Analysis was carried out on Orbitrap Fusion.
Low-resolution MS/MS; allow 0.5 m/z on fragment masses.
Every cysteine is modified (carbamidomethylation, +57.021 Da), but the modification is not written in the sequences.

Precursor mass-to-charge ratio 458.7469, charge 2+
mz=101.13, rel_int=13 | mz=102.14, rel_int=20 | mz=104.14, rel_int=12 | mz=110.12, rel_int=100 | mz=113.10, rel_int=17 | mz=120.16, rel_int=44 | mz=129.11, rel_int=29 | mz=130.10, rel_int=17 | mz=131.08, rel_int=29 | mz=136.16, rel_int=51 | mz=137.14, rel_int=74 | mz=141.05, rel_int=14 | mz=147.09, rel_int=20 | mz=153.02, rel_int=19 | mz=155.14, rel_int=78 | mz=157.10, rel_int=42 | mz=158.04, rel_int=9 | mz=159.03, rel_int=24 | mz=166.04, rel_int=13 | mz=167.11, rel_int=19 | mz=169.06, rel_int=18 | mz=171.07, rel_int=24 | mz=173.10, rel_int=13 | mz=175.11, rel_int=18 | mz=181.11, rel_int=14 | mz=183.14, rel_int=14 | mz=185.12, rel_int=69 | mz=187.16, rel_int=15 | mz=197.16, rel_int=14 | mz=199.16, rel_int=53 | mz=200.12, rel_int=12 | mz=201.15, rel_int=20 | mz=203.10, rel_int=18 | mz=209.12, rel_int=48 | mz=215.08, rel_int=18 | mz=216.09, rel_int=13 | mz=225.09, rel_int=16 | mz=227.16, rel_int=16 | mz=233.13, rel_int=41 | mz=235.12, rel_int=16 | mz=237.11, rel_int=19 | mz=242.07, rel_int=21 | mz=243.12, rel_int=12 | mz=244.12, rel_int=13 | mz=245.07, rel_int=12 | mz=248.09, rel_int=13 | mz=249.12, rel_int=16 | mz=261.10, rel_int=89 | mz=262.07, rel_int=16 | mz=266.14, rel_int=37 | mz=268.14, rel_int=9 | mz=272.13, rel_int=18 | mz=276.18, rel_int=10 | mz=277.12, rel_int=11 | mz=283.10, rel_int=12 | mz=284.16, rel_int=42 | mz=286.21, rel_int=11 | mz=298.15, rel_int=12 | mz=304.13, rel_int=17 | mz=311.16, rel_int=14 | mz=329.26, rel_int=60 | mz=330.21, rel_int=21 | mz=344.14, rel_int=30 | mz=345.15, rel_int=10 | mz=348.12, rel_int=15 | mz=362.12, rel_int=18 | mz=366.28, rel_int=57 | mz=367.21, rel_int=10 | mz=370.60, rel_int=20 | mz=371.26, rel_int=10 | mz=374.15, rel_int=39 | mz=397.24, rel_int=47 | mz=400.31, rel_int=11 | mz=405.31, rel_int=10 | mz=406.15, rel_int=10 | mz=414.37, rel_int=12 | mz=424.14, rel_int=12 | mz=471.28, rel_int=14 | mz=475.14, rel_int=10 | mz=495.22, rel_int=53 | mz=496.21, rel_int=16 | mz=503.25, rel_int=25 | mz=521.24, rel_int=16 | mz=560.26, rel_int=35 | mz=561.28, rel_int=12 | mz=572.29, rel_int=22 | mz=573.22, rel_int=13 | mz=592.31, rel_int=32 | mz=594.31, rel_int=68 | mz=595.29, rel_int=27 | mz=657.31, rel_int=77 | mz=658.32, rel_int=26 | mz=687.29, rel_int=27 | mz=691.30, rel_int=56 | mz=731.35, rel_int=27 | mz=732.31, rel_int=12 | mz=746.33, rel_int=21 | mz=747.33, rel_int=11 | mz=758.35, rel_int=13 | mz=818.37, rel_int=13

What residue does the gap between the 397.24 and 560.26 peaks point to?
That is a gap of 163.02, so it matches tyrosine (Y) (residue mass 163.06).

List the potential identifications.
* ASTPYIEK[+8.0142] [99%]

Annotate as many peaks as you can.
y1 155.14
y2 284.16
y3 397.24
y4 560.26
y5 657.31
y5(2+) 329.26
y6 758.35
b2 159.03
y1-H2O 137.14
b2-H2O 141.05
b3-H2O 242.07
a2 131.08
imm(Y) 136.16
y4 isotope 561.28
y5 isotope 658.32

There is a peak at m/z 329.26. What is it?
The identity of the m/z 329.26 peak is y5(2+): the last 5 residues (PYIEK), charge 2+.